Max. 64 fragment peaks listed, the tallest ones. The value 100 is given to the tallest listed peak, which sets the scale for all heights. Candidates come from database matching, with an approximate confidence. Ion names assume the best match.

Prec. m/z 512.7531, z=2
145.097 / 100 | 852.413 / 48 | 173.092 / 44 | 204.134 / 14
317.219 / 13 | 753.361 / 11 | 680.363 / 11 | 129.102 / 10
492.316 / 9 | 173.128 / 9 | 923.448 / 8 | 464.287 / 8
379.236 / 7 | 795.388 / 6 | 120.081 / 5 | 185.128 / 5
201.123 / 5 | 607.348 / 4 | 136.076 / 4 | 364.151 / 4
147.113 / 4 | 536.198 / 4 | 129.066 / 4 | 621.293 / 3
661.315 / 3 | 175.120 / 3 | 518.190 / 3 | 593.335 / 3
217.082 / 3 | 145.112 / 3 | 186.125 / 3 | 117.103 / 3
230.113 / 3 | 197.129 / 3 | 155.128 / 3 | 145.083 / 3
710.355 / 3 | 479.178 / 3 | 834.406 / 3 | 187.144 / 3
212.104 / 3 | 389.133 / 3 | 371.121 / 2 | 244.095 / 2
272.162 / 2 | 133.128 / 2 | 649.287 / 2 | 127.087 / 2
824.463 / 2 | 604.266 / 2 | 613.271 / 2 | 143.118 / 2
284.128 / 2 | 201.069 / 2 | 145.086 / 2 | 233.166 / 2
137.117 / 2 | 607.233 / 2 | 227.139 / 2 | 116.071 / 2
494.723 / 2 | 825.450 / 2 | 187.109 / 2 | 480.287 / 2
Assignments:
147.11  y1
204.13  y2
317.22  y3
464.29  y4
593.34  y5
680.36  y6
795.39  y7
852.41  y8
923.45  y9
173.09  b2
230.11  b3
129.10  y1-18
186.13  y2-18
187.11  y2-17
834.41  y8-18
212.10  b3-18
145.10  a2
129.07  int. AG
217.08  int. SE
244.10  int. AGN(deam)
364.15  int. SEF
389.13  int. GN(deam)SE
479.18  int. N(deam)SEF
120.08  imm. F
Ranking:
- TAGN(deam)SEFLGK (confident)
Monoisotopic mass: 1023.4873 Da | Cleavages seen: 9 of 9 | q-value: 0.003 | Protein's organism: Homo sapiens | Neutral mass: 1023.492 Da | Residues whose order the peaks leave open: none

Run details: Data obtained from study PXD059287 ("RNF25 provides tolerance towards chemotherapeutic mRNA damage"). Biological source: Homo sapiens. Experimental condition: strain: HAP1; material: cells; dose: 5 µM; time: 4 hours; extract: diGly (ubiquitin remnant) peptide enrichment. The peptides result from digestion with trypsin. Instrument and fragmentation method: Q Exactive Plus, HCD.